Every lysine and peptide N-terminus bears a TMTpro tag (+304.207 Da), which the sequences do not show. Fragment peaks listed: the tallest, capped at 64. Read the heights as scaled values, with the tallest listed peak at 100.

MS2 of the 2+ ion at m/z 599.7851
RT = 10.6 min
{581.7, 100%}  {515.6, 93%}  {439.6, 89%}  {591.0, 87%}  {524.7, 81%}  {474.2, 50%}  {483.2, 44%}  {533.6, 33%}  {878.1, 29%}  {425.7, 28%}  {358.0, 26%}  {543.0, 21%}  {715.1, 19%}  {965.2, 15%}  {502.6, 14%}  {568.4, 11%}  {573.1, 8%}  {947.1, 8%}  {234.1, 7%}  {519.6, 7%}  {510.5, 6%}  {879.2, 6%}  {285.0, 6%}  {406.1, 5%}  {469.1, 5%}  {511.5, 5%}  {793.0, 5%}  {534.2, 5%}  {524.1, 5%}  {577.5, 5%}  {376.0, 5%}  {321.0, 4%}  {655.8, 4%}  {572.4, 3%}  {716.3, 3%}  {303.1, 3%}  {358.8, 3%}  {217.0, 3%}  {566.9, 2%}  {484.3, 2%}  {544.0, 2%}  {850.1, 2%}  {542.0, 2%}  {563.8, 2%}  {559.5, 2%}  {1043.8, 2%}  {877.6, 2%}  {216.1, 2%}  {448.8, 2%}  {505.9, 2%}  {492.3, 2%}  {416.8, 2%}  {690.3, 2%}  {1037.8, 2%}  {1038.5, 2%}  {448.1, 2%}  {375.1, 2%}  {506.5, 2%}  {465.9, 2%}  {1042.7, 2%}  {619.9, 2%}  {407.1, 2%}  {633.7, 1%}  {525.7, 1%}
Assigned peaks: y3 +STN = 321.0, y7 = 793.0, b1 +T = 406.1, b2 +H = 543.0, b4 +GD = 715.1, b4^2 = 358.0, b5 +Y = 878.1, b5^2 = 439.6, b6 +S = 965.2, b6^2 = 483.2, b7^2 +T = 533.6, b6-H2O = 947.1, b1+i = 407.1, b2+i = 544.0, b4+i = 716.3, b5+i = 879.2
Matches:
* THGDYSTN (98%)
Mods: only the fixed ones
Formula: C44[13C]7H76N12[15N]2O19
Precursor error: -2.5 ppm
Cleavages seen: 6 of 7
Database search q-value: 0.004
Termini: one end was not made by the enzyme
Residues whose order the peaks leave open: G3-D4

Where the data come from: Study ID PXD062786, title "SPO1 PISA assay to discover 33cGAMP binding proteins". The sample is from Bacillus phage SPO1. Sample details: material: phage-infected cell lysate; extract: soluble protein after heat treatment (PISA); multiplexed conditions: buffer control, 3′3′-cGAMP 200 µM, 3′3′-cGG 200 µM; heat gradient 48–58 °C. Protease for the digest: trypsin. MS2 spectra: CID, acquired on Orbitrap Eclipse. Fragment m/z values are accurate only to about 0.5.